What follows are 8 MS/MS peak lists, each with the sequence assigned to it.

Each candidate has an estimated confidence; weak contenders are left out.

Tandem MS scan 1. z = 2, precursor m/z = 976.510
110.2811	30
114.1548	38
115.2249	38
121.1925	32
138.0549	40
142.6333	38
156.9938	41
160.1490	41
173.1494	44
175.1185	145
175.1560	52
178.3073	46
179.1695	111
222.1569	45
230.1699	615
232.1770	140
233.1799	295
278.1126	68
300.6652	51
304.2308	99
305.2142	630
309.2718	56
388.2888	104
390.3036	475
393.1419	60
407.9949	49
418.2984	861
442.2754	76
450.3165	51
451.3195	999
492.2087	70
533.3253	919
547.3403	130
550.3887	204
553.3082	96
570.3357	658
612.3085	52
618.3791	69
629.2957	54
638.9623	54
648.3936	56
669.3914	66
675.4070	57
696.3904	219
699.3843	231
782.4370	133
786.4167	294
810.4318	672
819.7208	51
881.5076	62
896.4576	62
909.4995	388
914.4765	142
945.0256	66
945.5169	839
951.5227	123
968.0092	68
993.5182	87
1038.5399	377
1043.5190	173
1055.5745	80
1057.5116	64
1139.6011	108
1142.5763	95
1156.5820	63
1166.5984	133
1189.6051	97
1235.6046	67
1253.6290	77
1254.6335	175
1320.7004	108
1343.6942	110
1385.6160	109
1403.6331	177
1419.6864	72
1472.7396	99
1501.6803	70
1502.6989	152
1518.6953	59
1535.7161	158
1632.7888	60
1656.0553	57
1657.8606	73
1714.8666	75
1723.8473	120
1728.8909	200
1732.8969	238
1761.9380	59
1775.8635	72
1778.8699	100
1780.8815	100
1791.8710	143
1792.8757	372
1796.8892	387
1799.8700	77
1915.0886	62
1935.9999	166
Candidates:
#1 [+304.2071]-IDYNVEQSC[+45.9877]VK[+304.2071], 90%
From protein: Syntaxin-16 (Stx16, Q8BVI5); Organism: Mus musculus
Peaks accounted for:
int. YN: 278.1126
whole tag: 305.2142
a1: 390.3036
int. DYN: 393.1419
b1: 418.2984
y1: 451.3195
int. DYNV: 492.2087
b2: 533.3253
y2: 550.3887
b3: 696.3904
y3: 699.3843
a4: 782.4370
y4: 786.4167
b4: 810.4318
a5: 881.5076
y5-18: 896.4576
b5: 909.4995
y5: 914.4765
b6: 1038.5399
y6: 1043.5190
y7: 1142.5763
b7: 1166.5984
b8: 1253.6290
b9-17: 1385.6160
y9: 1419.6864

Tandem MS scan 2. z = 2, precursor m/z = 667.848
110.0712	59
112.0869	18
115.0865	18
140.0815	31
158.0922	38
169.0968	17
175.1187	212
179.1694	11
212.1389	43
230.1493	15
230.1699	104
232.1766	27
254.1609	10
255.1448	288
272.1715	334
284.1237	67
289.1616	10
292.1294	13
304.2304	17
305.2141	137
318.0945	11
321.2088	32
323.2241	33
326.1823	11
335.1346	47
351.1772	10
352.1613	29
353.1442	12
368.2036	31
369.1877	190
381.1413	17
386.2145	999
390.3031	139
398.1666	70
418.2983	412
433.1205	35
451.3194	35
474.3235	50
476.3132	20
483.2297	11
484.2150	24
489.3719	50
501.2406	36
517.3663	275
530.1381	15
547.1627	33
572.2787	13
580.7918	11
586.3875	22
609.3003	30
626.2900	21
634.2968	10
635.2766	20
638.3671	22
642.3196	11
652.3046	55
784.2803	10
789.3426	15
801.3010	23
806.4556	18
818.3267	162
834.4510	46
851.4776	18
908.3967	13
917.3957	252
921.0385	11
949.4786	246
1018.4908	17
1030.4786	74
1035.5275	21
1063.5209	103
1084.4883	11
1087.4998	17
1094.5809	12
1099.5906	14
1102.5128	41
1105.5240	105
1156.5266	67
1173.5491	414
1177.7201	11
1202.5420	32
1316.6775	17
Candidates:
#1 [+304.2071]-LVC[+45.9877]PADNPR, 90%
From protein: von Willebrand factor (Vwf, Q8CIZ8); Organism: Mus musculus
Peaks accounted for:
imm(R-17): 112.0869
y1-17: 158.0922
int. PA: 169.0968
y1: 175.1187
y2-18: 254.1609
y2-17: 255.1448
y2: 272.1715
int. PAD: 284.1237
whole tag: 305.2141
int. C[+45.9877]PA: 318.0945
y3-18: 368.2036
y3-17: 369.1877
y3: 386.2145
a1: 390.3031
int. PADN: 398.1666
b1: 418.2983
int. C[+45.9877]PAD: 433.1205
y4-18: 483.2297
y4-17: 484.2150
a2: 489.3719
y4: 501.2406
b2: 517.3663
y5: 572.2787
a3: 638.3671
y6-17: 652.3046
y7-17: 801.3010
a5: 806.4556
y7: 818.3267
b5: 834.4510
y8: 917.3957
b6: 949.4786
a7: 1035.5275
b7: 1063.5209

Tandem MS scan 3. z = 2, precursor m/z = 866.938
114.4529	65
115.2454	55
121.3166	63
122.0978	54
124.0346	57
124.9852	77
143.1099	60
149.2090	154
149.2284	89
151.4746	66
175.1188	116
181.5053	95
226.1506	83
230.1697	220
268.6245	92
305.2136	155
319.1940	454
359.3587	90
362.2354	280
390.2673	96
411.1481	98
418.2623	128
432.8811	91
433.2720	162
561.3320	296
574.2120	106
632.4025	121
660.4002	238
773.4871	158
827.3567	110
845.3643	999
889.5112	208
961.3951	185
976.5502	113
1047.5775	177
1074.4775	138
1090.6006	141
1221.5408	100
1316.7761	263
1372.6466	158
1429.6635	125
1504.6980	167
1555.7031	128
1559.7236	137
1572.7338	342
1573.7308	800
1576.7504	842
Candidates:
#1 [+304.2071]-GAQVLDSAIYSC[+45.9877]R, 90%
From protein: Obscurin (Obscn, A2AAJ9); Organism: Mus musculus
Peaks accounted for:
y1: 175.1188
whole tag: 305.2136
b1: 362.2354
y3: 411.1481
b2: 433.2720
b3: 561.3320
y4: 574.2120
a4: 632.4025
b4: 660.4002
b5: 773.4871
y7-18: 827.3567
y7: 845.3643

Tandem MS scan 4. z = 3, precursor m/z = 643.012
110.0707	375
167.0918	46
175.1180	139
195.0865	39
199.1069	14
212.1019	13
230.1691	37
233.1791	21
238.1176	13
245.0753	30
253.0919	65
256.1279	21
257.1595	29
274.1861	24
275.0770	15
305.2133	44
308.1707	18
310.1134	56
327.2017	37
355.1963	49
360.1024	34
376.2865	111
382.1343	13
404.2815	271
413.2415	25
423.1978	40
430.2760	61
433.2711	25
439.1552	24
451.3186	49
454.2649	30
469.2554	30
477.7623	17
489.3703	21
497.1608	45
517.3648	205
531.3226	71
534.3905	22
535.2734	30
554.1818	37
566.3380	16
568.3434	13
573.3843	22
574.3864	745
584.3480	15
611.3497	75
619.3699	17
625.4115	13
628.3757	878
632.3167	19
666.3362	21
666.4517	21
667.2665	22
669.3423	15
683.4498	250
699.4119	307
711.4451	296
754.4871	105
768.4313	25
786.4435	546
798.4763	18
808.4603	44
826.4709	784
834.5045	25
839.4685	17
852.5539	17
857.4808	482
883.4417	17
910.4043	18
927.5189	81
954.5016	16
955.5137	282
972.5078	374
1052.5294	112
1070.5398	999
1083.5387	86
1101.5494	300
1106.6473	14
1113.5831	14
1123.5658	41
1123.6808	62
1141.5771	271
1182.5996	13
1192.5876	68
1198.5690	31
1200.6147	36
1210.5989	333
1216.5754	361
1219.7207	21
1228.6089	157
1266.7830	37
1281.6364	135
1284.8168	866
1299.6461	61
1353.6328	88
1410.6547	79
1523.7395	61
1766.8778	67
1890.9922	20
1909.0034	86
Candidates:
#1 (+304.21)-VIGHDEDASAPTGVVR, 99%
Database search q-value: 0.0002
Peaks accounted for:
imm(H): 110.0707
int. GH-28: 167.0918
y1: 175.1180
int. GH: 195.0865
int. PT: 199.1069
int. SAP-18: 238.1176
int. DE: 245.0753
int. HD: 253.0919
int. SAP: 256.1279
y2-17: 257.1595
y2: 274.1861
whole tag: 305.2133
int. IGH: 308.1707
int. GHD: 310.1134
int. PTGV: 355.1963
int. DED: 360.1024
a1: 376.2865
int. HDE: 382.1343
b1: 404.2815
int. IGHD: 423.1978
y4: 430.2760
int. GHDE: 439.1552
int. PTGVV: 454.2649
b6-18^2+: 469.2554
a2: 489.3703
int. HDED: 497.1608
b2: 517.3648
y5: 531.3226
b3: 574.3864
y6-17: 611.3497
y6: 628.3757
a4: 683.4498
y7: 699.4119
b4: 711.4451
y8-18: 768.4313
y8: 786.4435
a5: 798.4763
b5-18: 808.4603
b5: 826.4709
y9-18: 839.4685
y9: 857.4808
a6: 927.5189
y10-18: 954.5016
b6: 955.5137
y10: 972.5078
b7-18: 1052.5294
b7: 1070.5398
y11-18: 1083.5387
y11: 1101.5494
a8: 1113.5831
b8-18: 1123.5658
b8: 1141.5771
y12-18: 1198.5690
a9: 1200.6147
b9-18: 1210.5989
y12: 1216.5754
b9: 1228.6089
b10-18: 1281.6364
b10: 1299.6461
y13: 1353.6328
y14: 1410.6547
y15: 1523.7395

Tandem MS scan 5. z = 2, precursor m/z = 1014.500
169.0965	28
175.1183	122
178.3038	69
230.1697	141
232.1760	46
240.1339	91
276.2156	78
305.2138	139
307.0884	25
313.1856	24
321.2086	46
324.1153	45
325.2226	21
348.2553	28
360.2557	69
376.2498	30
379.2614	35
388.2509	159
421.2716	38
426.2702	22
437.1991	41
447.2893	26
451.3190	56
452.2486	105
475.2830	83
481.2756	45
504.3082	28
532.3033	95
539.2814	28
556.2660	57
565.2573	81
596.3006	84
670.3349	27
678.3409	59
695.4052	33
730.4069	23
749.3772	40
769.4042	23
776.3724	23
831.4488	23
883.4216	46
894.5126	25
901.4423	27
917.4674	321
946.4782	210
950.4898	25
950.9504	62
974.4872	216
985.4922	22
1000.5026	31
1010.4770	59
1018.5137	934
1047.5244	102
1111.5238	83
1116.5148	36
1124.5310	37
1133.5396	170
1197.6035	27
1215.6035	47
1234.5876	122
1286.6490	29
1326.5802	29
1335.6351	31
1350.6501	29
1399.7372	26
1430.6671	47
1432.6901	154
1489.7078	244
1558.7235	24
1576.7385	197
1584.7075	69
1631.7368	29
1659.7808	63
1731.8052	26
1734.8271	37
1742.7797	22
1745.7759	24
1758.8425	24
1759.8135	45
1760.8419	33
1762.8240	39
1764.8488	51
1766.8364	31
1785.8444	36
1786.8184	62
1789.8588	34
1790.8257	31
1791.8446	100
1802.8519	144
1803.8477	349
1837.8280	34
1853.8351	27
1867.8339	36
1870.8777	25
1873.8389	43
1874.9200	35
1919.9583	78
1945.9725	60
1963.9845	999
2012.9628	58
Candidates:
#1 [+304.2071]-M[+15.9949]SGPTTDTPAAIQIC[+45.9877]R, 90%
Peaks accounted for:
y1: 175.1183
int. PAA: 240.1339
whole tag: 305.2138
y2-17: 307.0884
int. AIQ: 313.1856
y2: 324.1153
int. AIQI: 426.2702
y3: 437.1991
b1: 452.2486
b2-64: 475.2830
int. PAAIQ: 481.2756
b3-64: 532.3033
b2: 539.2814
y4: 565.2573
b3: 596.3006
y5: 678.3409
b5-64: 730.4069
y6: 749.3772
b6-64: 831.4488
y8: 917.4674
b7-64: 946.4782
y9-18: 1000.5026
b7: 1010.4770
y9: 1018.5137
b8-64: 1047.5244
b8: 1111.5238
y10-17: 1116.5148
y10: 1133.5396
y11: 1234.5876
b11-64: 1286.6490
y12: 1335.6351
b11: 1350.6501
b12-64: 1399.7372
y13: 1432.6901
y14: 1489.7078
y15-18: 1558.7235
y15: 1576.7385

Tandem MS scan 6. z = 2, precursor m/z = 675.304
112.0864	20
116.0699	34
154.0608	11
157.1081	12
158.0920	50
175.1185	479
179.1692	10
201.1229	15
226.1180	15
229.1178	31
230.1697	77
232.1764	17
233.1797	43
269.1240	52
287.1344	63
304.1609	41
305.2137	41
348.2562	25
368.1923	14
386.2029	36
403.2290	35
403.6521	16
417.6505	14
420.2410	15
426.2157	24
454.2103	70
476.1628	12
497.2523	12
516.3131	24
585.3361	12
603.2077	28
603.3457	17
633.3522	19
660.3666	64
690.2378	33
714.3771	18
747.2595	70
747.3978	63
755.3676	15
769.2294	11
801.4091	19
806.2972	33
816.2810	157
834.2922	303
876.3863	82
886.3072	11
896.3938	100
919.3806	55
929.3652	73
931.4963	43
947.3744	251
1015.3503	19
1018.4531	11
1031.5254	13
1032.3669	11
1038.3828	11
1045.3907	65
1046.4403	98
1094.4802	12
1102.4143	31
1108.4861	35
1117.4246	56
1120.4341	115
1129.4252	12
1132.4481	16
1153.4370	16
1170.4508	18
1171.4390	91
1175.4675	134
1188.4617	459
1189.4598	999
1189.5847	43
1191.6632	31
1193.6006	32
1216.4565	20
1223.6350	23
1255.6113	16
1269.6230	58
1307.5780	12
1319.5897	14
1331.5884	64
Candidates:
#1 [+304.2071]-C[+45.9877]C[+45.9877]SGSLVER, 90%
From protein: Albumin (Alb, P07724); Organism: Mus musculus
Peaks accounted for:
imm(R-17): 112.0864
y1-18: 157.1081
y1-17: 158.0920
y1: 175.1185
int. SL: 201.1229
int. VE: 229.1178
y2-17: 287.1344
y2: 304.1609
whole tag: 305.2137
y3-17: 386.2029
y3: 403.2290
a1: 426.2157
b1: 454.2103
y4: 516.3131
y5-18: 585.3361
b2: 603.2077
y5: 603.3457
y6: 660.3666
b3: 690.2378
b4: 747.2595
y7: 747.3978
a5: 806.2972
b5-18: 816.2810
b5: 834.2922
y8: 896.3938
a6: 919.3806
b6-18: 929.3652
b6: 947.3744
a7: 1018.4531
b7: 1046.4403

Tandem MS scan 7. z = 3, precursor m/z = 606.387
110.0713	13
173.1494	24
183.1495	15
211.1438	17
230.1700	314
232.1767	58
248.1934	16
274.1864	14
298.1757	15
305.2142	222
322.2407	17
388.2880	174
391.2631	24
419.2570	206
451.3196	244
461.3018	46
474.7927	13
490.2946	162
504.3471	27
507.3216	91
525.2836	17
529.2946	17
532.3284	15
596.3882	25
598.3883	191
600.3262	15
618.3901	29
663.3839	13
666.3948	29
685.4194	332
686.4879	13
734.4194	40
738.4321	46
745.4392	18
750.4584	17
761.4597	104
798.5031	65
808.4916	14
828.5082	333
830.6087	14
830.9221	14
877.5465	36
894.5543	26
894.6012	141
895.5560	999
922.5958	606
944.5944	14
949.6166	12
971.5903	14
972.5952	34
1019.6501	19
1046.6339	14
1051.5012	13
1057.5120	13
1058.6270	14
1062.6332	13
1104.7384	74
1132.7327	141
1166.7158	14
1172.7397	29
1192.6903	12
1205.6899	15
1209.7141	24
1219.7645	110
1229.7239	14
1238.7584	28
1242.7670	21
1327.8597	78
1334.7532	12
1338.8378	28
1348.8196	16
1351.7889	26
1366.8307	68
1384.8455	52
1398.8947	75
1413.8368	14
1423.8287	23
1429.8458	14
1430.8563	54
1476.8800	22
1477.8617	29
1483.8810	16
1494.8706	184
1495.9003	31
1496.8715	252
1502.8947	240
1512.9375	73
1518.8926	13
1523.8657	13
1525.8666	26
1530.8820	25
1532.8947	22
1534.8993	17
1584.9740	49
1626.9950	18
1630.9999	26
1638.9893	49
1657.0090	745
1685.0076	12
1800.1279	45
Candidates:
#1 (+304.21)-NAK(+304.21)PLSFK(+304.21), 99%
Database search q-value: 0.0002; From protein: Peptidyl-prolyl cis-trans isomerase FKBP3 (Fkbp3, Q62446); Organism: Mus musculus
Peaks accounted for:
int. PL-28: 183.1495
int. PL: 211.1438
int. PLS: 298.1757
whole tag: 305.2142
a1: 391.2631
b1: 419.2570
y1: 451.3196
b2: 490.2946
int. AK(+304.21): 504.3471
y2: 598.3883
y3: 685.4194
y4: 798.5031
y5-18: 877.5465
a3: 894.6012
y5: 895.5560
b3: 922.5958
b4: 1019.6501
a5: 1104.7384
b5: 1132.7327
b6: 1219.7645
y6: 1327.8597
a7: 1338.8378
b7-18: 1348.8196
b7: 1366.8307
y7: 1398.8947

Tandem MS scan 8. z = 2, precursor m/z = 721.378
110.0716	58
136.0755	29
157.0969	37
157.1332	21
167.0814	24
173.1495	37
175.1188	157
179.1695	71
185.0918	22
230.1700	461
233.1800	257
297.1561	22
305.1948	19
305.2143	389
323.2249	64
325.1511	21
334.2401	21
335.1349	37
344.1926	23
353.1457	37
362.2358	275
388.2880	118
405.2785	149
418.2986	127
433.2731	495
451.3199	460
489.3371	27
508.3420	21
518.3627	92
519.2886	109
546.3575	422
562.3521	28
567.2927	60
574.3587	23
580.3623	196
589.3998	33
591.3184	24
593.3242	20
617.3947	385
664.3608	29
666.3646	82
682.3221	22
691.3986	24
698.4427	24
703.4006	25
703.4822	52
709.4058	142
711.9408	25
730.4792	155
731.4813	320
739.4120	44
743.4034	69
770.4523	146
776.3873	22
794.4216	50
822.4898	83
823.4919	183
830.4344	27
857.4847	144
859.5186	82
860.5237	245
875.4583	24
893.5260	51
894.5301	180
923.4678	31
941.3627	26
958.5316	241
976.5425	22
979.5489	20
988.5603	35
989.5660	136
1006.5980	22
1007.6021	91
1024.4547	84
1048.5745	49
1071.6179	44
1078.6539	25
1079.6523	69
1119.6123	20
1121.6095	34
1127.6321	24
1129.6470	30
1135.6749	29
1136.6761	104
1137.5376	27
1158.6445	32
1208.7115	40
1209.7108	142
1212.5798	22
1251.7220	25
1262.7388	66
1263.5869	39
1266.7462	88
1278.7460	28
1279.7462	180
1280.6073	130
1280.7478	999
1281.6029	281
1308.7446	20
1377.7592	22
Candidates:
#1 [+304.2071]-LC[+45.9877]VQESASVR, 90%
From protein: Inositol 1,4,5-trisphosphate-gated calcium channel ITPR1 (Itpr1, P11881); Organism: Mus musculus
Peaks accounted for:
y1: 175.1188
whole tag: 305.2143
y3-17: 344.1926
b1: 418.2986
y5: 519.2886
b2: 567.2927
b3: 666.3646
y7: 776.3873
b4: 794.4216
y8: 875.4583
b5: 923.4678
y9: 1024.4547

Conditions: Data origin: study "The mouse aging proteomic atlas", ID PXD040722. organism=Mus musculus. Protein digestion was performed with trypsin. Instrument | Orbitrap Fusion Lumos.